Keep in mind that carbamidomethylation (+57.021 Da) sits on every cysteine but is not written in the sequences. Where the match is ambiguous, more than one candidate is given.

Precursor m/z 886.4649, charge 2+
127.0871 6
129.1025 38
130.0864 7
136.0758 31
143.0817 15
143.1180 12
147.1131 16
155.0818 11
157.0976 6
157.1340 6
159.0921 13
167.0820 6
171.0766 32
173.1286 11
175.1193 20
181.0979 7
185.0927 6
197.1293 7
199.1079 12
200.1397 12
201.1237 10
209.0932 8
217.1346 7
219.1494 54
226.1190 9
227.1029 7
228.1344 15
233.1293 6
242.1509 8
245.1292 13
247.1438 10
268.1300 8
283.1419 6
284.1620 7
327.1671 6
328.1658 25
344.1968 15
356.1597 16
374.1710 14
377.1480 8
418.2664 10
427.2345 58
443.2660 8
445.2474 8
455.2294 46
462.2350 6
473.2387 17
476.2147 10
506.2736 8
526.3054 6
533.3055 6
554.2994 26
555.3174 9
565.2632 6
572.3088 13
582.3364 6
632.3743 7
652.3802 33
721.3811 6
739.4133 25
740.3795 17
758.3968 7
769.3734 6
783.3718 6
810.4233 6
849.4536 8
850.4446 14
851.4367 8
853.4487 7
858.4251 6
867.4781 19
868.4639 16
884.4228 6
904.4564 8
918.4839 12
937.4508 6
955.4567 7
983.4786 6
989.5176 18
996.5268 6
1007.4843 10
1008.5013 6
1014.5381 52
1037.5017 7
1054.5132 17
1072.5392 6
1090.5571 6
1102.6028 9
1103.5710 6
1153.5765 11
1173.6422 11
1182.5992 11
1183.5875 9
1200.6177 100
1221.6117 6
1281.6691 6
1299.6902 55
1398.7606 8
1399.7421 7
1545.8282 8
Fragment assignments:
ion	m/z
y1-18	129.1025
y1-17	130.0864
y1	147.1131
SP-28 internal	157.0976
immonium W	159.0921
SP-18 internal	167.0820
SP internal	185.0927
a2	199.1079
b2-18	209.0932
PF-28 internal	217.1346
FV-28 internal	219.1494
b2	227.1029
PF internal	245.1292
FV internal	247.1438
PFV internal	344.1968
b3-18	356.1597
b3	374.1710
y4	418.2664
PFVV internal	443.2660
a4	445.2474
b4-18	455.2294
b4	473.2387
PHTAV internal	506.2736
b5-18	554.2994
y5	555.3174
b5	572.3088
y6	652.3802
y7	739.4133
b6-18	740.3795
b6	758.3968
y8-18	849.4536
y8-17	850.4446
y8	867.4781
y9-18	996.5268
y9	1014.5381
y10-18	1182.5992
y10-17	1183.5875
y10	1200.6177
y11-18	1281.6691
y11	1299.6902
y12	1398.7606
y13	1545.8282
Match: EPFVVWFQSPHTAVK
Conf.: 99%
PTMs: none; Calculated mass: 1770.9093 Da; Error: +3.3 ppm; Intensity explained: 56%; Backbone bonds with an ion: 11 of 14; Observed mass: 1770.915 Da; Order not fixed by the main ion series: E1-P2, T12-V14

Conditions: Sample species: Homo sapiens. The sample: material: lung tissue; clinical group: lung adenocarcinoma tumor; method: nanoLC-MS/MS, Q Exactive Plus, data-dependent, label-free. The protease used was trypsin. Fragmentation was done with HCD.